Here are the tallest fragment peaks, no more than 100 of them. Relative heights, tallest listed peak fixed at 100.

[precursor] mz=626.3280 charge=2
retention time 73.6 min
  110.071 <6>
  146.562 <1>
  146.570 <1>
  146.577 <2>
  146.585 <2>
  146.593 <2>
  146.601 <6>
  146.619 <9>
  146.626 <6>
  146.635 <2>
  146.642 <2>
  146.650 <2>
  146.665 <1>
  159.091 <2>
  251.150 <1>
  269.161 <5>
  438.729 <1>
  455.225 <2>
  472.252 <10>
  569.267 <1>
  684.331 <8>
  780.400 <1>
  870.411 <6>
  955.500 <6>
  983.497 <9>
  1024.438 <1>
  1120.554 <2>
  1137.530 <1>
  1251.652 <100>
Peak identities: 110.071 is Imm-H, 159.091 is Imm-W, 251.150 is y2-H2O, 269.161 is y2, 455.225 is b4-NH3, 472.252 is b4, 684.331 is b6, 780.400 is y6, 870.411 is b7, 955.500 is a8, 983.497 is b8, 1120.554 is b9, 1251.652 is p
Possible sequences: {"RLSDPDWIHL": 0.99}
Mods: none
Elemental formula: C57H86N16O16
Intensity explained: 80%
Cleavages seen: 5 of 9
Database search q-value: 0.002
Precursor neutral mass: 1250.641 Da

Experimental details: organism=Homo sapiens. Experimental condition: run type: fraction series; strain: SK-N-MC expressing HLA-A*02:01; material: cells; health: Ewing sarcoma; treatment: untreated; extract: HLA class I peptides (bb7.2 immunoprecipitation); fraction: 1. Digestion: none; peptides measured without protease treatment. These spectra were measured on Orbitrap Fusion.